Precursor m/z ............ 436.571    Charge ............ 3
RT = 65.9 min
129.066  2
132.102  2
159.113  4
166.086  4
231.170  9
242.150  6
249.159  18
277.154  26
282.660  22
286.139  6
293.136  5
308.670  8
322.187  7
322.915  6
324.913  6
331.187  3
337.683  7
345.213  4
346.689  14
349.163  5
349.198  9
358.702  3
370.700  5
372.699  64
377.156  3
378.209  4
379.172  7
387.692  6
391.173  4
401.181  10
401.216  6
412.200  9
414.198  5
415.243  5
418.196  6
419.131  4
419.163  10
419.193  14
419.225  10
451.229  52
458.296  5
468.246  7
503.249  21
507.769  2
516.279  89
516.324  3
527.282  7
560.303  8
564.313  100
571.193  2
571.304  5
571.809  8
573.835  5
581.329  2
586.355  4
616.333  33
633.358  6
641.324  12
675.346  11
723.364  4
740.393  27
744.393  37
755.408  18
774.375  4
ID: IYPELQIERF
Estimated confidence: near certain, 99%
Modifications: none
Protein's organism: Homo sapiens
Observed mass: 1306.691 Da
Identified fragments: 166.086 = y1; 242.150 = internal-LQ; 249.159 = a2; 277.154 = b2; 282.660 = y4(2+); 322.187 = y2; 337.683 = y5-H2O(2+); 346.689 = y5(2+); 451.229 = y3; 468.246 = internal-PELQ; 503.249 = b4; 507.769 = y8-NH3(2+); 516.279 = y8(2+); 564.313 = y4; 571.809 = b9(2+); 581.329 = internal-PELQI; 616.333 = b5; 675.346 = y5-NH3; 744.393 = b6

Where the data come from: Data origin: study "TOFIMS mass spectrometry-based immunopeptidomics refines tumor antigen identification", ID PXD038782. Sample source (organism): Homo sapiens. Sample preparation did not include digestion with a protease. Ions fragmented via CID.